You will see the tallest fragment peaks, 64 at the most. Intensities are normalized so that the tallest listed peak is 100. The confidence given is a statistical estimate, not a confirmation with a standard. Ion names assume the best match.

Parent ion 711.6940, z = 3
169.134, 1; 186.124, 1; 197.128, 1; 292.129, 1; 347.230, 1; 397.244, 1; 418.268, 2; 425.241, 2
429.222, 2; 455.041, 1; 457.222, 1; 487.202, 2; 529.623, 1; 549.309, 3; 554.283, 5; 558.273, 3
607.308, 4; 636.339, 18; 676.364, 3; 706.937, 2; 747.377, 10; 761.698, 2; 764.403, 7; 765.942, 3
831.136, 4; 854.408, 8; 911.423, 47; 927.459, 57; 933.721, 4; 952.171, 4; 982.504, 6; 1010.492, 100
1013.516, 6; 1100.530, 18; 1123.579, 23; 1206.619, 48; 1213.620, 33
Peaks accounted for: y3+ 347.230, y4+ 418.268, y5+ 549.309, y6+ 636.339, y7+ 764.403, y8+ 927.459, y10+ 1123.579, b4+ 425.241, b5+ 554.283, b7+ 854.408, b8+ 911.423, b9+ 1010.492, b11+ 1206.619, y7-NH3+ 747.377, a4+ 397.244, a9+ 982.504, internal-VP-CO 169.134, internal-VP 197.128, internal-YQ 292.129, internal-YHGV 457.222
ID: [-17.0265]-QSLLEYHGVPVYQSMASLK (confidence 0.99)
PTMs: cyclisation to pyroglutamate on the N-terminus; Monoisotopic mass: 2132.0612 Da; Intensity explained: 78%; Bond coverage: 11 of 18; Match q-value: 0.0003; Precursor neutral mass: 2132.060 Da

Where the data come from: Digestion enzyme: trypsin. The mass spectrometer was Q Exactive.